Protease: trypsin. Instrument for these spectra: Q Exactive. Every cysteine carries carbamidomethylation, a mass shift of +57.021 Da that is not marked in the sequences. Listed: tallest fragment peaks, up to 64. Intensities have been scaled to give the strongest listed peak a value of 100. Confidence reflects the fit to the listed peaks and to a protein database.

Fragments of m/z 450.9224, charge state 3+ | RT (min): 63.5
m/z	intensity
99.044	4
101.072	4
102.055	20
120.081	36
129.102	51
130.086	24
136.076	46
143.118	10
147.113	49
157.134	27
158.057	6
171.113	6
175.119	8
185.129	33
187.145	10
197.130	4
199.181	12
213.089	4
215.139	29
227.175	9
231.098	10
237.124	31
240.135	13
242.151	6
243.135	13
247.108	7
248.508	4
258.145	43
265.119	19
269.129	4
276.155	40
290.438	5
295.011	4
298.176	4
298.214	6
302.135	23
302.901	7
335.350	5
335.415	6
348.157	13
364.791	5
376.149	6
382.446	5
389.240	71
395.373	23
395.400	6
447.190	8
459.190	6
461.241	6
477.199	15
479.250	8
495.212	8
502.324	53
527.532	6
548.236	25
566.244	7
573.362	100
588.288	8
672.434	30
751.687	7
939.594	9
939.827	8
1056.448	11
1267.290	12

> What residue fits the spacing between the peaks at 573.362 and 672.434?
It works out to 99.072, which fits valine (V) (residue mass 99.068).

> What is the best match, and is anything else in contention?
ITYTEAVALLEK, firm

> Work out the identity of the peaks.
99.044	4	?
101.072	4	?
102.055	20	immonium E
120.081	36	?
129.102	51	y1-H2O
130.086	24	y1-NH3
136.076	46	immonium Y
143.118	10	int. AV-CO
147.113	49	y1
157.134	27	int. AL-CO
158.057	6	?
171.113	6	int. AV
175.119	8	?
185.129	33	int. AL
187.145	10	a2
197.130	4	b2-H2O
199.181	12	int. LL-CO
213.089	4	int. TE-H2O
215.139	29	b2
227.175	9	int. LL
231.098	10	int. TE
237.124	31	int. TY-CO
240.135	13	?
242.151	6	int. AVA
243.135	13	int. LE
247.108	7	int. TY-H2O
248.508	4	?
258.145	43	y2-H2O
265.119	19	int. TY
269.129	4	?
276.155	40	y2
290.438	5	?
295.011	4	?
298.176	4	?
298.214	6	int. ALL
302.135	23	int. TEA
302.901	7	?
335.350	5	?
335.415	6	?
348.157	13	?
364.791	5	?
376.149	6	?
382.446	5	?
389.240	71	y3
395.373	23	?
395.400	6	?
447.190	8	?
459.190	6	?
461.241	6	b4-H2O
477.199	15	?
479.250	8	b4
495.212	8	int. TYTE
502.324	53	y4
527.532	6	?
548.236	25	?
566.244	7	?
573.362	100	y5
588.288	8	?
672.434	30	y6
751.687	7	?
939.594	9	?
939.827	8	?
1056.448	11	?
1267.290	12	?